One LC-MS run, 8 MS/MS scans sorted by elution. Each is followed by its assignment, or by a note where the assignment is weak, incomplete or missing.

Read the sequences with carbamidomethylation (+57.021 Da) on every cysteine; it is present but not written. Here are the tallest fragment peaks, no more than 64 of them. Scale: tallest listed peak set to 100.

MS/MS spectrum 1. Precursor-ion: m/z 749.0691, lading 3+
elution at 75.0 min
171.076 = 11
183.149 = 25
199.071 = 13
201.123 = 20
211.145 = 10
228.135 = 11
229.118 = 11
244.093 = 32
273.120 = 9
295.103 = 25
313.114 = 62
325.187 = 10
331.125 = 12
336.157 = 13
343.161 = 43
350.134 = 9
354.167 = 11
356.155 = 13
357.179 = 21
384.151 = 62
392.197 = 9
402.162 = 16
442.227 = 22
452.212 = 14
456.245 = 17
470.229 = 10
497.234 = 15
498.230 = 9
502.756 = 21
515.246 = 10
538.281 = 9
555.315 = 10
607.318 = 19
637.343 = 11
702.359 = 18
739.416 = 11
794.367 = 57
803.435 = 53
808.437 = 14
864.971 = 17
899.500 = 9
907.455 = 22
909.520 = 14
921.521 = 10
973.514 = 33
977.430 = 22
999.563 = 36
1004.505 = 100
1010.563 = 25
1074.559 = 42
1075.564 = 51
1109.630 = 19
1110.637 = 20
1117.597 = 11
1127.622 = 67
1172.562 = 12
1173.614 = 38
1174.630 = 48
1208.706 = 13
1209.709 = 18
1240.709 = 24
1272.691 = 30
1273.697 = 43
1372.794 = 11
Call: DILGAHPVPVQIPIGAEENFK as its M+1 isotope - 90%
Formula: C103H162N26O30; Explained intensity: 31%; Bonds covered: 8 of 20; Residues the ladder does not order: D1-I2, L3-H6, P7-V8, P9-V10, G15-K21
Interpreted peaks:
* 201.123 = a2
* 229.118 = b2
* 325.187 = int(PVQ)
* 502.756 = y9^2+
* 555.315 = b11-H2O^2+
* 607.318 = b6
* 794.367 = y7
* 803.435 = b8
* 907.455 = y8
* 999.563 = b10
* 1004.505 = y9
* 1117.597 = y10
* 1127.622 = b11
* 1240.709 = b12

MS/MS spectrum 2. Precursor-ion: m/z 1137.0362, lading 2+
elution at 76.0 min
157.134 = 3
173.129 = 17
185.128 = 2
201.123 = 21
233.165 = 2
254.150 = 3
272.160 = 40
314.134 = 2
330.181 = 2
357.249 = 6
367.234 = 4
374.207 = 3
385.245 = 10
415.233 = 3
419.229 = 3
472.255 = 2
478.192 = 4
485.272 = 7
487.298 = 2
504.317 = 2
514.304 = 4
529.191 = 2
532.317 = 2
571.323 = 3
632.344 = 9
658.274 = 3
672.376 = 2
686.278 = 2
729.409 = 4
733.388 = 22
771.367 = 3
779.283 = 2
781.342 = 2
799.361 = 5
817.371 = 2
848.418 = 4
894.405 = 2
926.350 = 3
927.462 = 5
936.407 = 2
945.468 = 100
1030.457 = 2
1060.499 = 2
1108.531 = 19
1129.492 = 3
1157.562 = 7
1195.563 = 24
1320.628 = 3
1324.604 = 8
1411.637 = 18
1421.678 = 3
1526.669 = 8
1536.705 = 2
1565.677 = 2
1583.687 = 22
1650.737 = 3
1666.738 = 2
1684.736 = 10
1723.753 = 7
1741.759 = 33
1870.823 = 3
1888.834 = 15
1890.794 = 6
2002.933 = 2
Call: TVALFGTGDSESYPDTFN(-nh3)GALK - 70%; else something unlisted - 30%
Interpreted peaks:
* 157.134 = int(AL-CO)
* 173.129 = a2
* 185.128 = int(AL)
* 201.123 = b2
* 254.150 = b3-H2O
* 272.160 = b3
* 314.134 = int(PDT)
* 357.249 = a4
* 367.234 = b4-H2O
* 385.245 = b4
* 419.229 = int(LFGT)
* 485.272 = y5
* 504.317 = a5
* 514.304 = b5-H2O
* 532.317 = b5
* 571.323 = b6-H2O
* 632.344 = y6
* 672.376 = b7-H2O
* 733.388 = y7
* 848.418 = y8
* 927.462 = y9-H2O
* 936.407 = y18-NH3^2+
* 945.468 = y9
* 1060.499 = b11-H2O
* 1108.531 = y10
* 1195.563 = y11
* 1324.604 = y12
* 1411.637 = y13
* 1526.669 = y14
* 1565.677 = y15-H2O
* 1583.687 = y15
* 1666.738 = y16-H2O
* 1684.736 = y16
* 1723.753 = y17-H2O
* 1741.759 = y17
* 1870.823 = y18-H2O
* 1888.834 = y18

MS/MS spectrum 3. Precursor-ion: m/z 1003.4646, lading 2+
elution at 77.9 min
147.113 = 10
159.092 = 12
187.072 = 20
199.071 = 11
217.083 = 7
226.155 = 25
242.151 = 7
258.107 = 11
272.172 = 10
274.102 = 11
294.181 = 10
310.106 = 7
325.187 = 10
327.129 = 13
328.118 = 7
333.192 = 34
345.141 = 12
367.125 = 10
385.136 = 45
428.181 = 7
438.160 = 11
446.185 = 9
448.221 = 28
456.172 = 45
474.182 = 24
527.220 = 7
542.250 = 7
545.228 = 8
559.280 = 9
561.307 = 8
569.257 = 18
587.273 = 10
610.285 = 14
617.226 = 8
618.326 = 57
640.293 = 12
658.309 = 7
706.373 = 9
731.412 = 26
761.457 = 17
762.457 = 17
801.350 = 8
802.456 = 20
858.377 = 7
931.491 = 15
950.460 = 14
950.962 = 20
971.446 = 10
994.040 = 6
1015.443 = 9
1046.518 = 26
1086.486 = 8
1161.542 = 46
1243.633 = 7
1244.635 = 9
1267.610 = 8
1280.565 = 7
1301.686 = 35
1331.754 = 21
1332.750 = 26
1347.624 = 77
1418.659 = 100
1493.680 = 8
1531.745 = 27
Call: ESEGAIAWDDEALGIDWK as its M+1 isotope - 99%
Formula: C89H129N21O32; Explained intensity: 63%; Bonds covered: 14 of 17; Residues the ladder does not order: E1-S2, E3-A5
Interpreted peaks:
* 147.113 = y1
* 159.092 = Imm-W
* 187.072 = int(EG)
* 199.071 = b2-H2O
* 217.083 = b2
* 242.151 = int(GAI)
* 258.107 = int(EGA)
* 328.118 = b3-H2O
* 333.192 = y2
* 345.141 = int(SEGA)
* 385.136 = b4-H2O
* 448.221 = y3
* 456.172 = b5-H2O
* 474.182 = b5
* 561.307 = y4
* 569.257 = b6-H2O
* 587.273 = b6
* 618.326 = y5
* 640.293 = b7-H2O
* 658.309 = b7
* 731.412 = y6
* 802.456 = y7
* 931.491 = y8
* 1046.518 = y9
* 1161.542 = y10
* 1347.624 = y11
* 1418.659 = y12
* 1531.745 = y13

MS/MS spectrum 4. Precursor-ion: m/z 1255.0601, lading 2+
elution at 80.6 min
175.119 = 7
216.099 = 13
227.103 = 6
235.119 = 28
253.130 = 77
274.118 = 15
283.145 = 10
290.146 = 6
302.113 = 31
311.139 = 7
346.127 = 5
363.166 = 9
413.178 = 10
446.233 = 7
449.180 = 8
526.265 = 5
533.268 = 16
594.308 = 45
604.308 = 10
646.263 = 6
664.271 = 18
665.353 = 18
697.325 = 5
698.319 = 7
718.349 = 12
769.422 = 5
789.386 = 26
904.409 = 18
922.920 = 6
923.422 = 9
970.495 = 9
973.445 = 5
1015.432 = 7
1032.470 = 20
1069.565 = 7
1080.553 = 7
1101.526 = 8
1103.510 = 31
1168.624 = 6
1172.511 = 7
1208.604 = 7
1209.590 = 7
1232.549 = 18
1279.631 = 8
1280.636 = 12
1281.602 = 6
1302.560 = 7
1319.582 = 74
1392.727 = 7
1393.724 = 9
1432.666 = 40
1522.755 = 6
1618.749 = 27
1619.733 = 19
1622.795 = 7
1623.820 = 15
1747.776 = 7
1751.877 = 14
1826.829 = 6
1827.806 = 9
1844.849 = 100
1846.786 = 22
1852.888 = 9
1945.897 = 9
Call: DWFNTPEWLSEAQDANASGVDR as its M+1 isotope - 99%
Formula: C109H154N30O39; Explained intensity: 60%; Bonds covered: 19 of 21; Residues the ladder does not order: D1-W2, G19-V20
Interpreted peaks:
* 175.119 = y1
* 216.099 = int(NT)
* 227.103 = int(PE)
* 274.118 = a2
* 290.146 = y2
* 302.113 = b2
* 363.166 = int(FNT)
* 446.233 = y4
* 449.180 = b3
* 526.265 = int(PEWL)
* 533.268 = y5
* 604.308 = y6
* 646.263 = b5-H2O
* 664.271 = b5
* 718.349 = y7
* 789.386 = y8
* 904.409 = y9
* 922.920 = y17^2+
* 923.422 = y17^2+ 13C
* 973.445 = y18^2+
* 1015.432 = y10-NH3
* 1032.470 = y10
* 1103.510 = y11
* 1172.511 = b9-NH3
* 1232.549 = y12
* 1302.560 = y13-NH3
* 1319.582 = y13
* 1432.666 = y14
* 1618.749 = y15
* 1747.776 = y16
* 1826.829 = y17-H2O
* 1827.806 = y17-NH3
* 1844.849 = y17
* 1945.897 = y18

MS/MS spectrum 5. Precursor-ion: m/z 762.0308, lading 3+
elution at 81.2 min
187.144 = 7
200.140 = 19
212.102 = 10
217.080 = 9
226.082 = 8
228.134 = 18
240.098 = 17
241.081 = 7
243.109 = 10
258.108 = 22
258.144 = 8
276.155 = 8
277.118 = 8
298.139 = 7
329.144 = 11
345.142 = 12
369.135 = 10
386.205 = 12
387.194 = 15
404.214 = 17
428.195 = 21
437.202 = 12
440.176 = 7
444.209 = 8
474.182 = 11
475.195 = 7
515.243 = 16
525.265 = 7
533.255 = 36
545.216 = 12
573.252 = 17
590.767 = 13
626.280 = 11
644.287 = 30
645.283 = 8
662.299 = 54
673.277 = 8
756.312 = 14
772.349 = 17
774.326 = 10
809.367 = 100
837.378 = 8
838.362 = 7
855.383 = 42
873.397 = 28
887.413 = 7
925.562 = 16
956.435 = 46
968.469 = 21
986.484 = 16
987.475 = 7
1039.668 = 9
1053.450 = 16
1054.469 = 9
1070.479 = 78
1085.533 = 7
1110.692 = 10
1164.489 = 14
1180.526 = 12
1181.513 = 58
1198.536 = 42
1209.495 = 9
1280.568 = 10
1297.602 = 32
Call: VSEQEAQTLVQNFFEEQEK as its M+1 isotope - 99%
Formula: C99H151N25O37; Explained intensity: 77%; Bonds covered: 14 of 18; Residues the ladder does not order: V1-Q4, E18-K19
Interpreted peaks:
* 200.140 = int(VQ-CO)
* 217.080 = int(SE)
* 228.134 = int(VQ)
* 240.098 = int(EQ-H2O)
* 243.109 = int(QN)
* 258.108 = int(EQ)
* 258.144 = y2-H2O
* 276.155 = y2
* 277.118 = int(FE)
* 298.139 = b3-H2O
* 329.144 = int(QEA)
* 345.142 = int(SEQ)
* 386.205 = y3-H2O
* 404.214 = y3
* 444.209 = b4
* 474.182 = int(SEQE)
* 515.243 = y4-H2O
* 533.255 = y4
* 573.252 = b5
* 590.767 = y9-H2O^2+
* 626.280 = b6-H2O
* 644.287 = b6
* 662.299 = y5
* 772.349 = b7
* 809.367 = y6
* 855.383 = b8-H2O
* 873.397 = b8
* 956.435 = y7
* 968.469 = b9-H2O
* 986.484 = b9
* 1053.450 = y8-NH3
* 1070.479 = y8
* 1180.526 = y9-H2O
* 1181.513 = y9-NH3
* 1198.536 = y9
* 1280.568 = y10-NH3
* 1297.602 = y10

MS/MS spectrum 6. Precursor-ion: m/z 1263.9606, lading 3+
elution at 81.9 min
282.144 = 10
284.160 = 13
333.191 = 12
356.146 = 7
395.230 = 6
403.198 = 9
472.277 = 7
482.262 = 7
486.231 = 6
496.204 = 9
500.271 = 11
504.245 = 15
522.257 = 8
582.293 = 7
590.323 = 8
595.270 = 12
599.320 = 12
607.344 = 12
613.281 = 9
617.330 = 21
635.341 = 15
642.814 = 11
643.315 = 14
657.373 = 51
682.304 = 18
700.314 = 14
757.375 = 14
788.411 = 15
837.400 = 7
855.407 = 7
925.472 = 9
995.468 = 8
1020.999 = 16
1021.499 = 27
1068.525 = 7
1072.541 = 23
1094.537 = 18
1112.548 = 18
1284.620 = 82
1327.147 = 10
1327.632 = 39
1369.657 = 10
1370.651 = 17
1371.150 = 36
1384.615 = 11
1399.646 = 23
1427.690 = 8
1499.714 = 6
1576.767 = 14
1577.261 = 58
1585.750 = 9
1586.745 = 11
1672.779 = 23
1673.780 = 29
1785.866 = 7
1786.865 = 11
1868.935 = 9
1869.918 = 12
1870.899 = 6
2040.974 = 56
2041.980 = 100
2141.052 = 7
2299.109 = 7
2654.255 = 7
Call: LTSLGYPTTISPEEGTVPSAISSVDPDFHMPQVWK as its M+3 isotope - 90%
Formula: C171H260N40O55S; Explained intensity: 70%; Bonds covered: 16 of 34; Residues the ladder does not order: L1-T2, S3-G5, P7-I10, P12-V17, P18-A20, S23-V24, P26-D27, P31-V33, W34-K35
Interpreted peaks:
* 284.160 = b3-H2O
* 333.191 = y2
* 356.146 = int(PEE)
* 472.277 = b5
* 500.271 = int(PTTIS)
* 607.344 = a6
* 613.281 = int(PEEGTV)
* 617.330 = b6-H2O
* 635.341 = b6
* 642.814 = y10^2+
* 643.315 = y10^2+ 13C
* 657.373 = y5
* 788.411 = y6
* 925.472 = y7
* 1020.999 = y18^2+
* 1021.499 = y18^2+ 13C
* 1072.541 = y8
* 1112.548 = y20-NH3^2+
* 1284.620 = y10
* 1327.147 = y24^2+
* 1370.651 = y25^2+
* 1371.150 = y25^2+ 13C
* 1399.646 = y11
* 1576.767 = y29^2+
* 1577.261 = y29^2+ 13C
* 1585.750 = y13
* 1586.745 = y13 13C
* 1672.779 = y14
* 1673.780 = y14 13C
* 1785.866 = y15
* 1786.865 = y33^2+
* 2040.974 = y18
* 2041.980 = y18 13C

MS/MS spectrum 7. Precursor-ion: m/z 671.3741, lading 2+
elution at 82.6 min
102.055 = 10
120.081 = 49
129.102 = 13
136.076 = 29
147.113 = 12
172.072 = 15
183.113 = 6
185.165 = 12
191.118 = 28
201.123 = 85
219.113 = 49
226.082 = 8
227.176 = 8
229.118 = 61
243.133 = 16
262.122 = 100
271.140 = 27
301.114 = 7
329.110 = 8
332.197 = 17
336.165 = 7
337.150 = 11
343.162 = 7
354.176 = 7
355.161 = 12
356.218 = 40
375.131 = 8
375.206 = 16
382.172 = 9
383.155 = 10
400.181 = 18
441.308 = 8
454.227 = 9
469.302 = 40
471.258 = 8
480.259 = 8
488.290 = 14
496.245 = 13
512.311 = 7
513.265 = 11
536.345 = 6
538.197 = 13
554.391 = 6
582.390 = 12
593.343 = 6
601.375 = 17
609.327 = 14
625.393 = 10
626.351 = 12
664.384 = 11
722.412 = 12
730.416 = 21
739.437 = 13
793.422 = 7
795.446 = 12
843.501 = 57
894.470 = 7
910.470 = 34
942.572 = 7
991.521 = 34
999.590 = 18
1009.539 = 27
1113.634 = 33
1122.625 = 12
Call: FALVDMQYILK as its M+1 isotope - 90%
Formula: C64H101N13O16S; Explained intensity: 28%; Bonds covered: 6 of 10; Residues the ladder does not order: F1-A2, M6-Q7, Y8-L10
Interpreted peaks:
* 120.081 = Imm-F
* 129.102 = y1-H2O
* 136.076 = Imm-Y
* 147.113 = y1
* 191.118 = a2
* 219.113 = b2
* 332.197 = b3
* 375.131 = int(DMQ)
* 536.345 = y4
* 538.197 = int(DMQY)
* 795.446 = y6
* 910.470 = y7
* 991.521 = y8-H2O
* 1009.539 = y8
* 1122.625 = y9

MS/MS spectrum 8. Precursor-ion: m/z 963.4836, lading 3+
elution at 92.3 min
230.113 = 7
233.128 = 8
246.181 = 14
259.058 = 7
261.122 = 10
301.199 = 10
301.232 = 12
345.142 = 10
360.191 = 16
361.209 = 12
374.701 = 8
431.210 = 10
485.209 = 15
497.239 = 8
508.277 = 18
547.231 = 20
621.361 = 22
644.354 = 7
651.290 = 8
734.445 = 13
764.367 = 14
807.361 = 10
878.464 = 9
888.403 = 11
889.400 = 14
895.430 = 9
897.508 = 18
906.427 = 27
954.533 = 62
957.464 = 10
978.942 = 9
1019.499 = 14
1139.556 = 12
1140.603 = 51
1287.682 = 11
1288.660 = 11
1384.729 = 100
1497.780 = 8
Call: TTQTDPYVIGQGNQPFWGYLLFDVK as its M+1 isotope - 95%
Formula: C136H195N31O39; Explained intensity: 79%; Bonds covered: 14 of 24; Residues the ladder does not order: T1-D5, P6-Y7, G10-Q14, V24-K25
Interpreted peaks:
* 230.113 = int(TQ)
* 233.128 = int(PY-CO)
* 246.181 = y2
* 261.122 = int(PY)
* 345.142 = int(QTD)
* 360.191 = int(PYV)
* 361.209 = y3
* 431.210 = int(PFW)
* 508.277 = y4
* 547.231 = b5
* 621.361 = y5
* 644.354 = y10^2+
* 651.290 = int(PFWGY)
* 734.445 = y6
* 807.361 = b7
* 888.403 = b8-H2O
* 889.400 = b8-NH3
* 897.508 = y7
* 906.427 = b8
* 954.533 = y8
* 957.464 = prec-NH3^3+
* 1019.499 = b9
* 1140.603 = y9
* 1287.682 = y10
* 1384.729 = y11

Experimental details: The sample derives from Segatella baroniae B14. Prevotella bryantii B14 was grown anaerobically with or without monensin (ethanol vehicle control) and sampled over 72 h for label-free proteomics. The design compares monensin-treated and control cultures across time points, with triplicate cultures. Conditions of this sample: strain: B14; material: cells; medium: M2-B. Peptides were produced with trypsin as the protease. Setup: Q Exactive HF, HCD.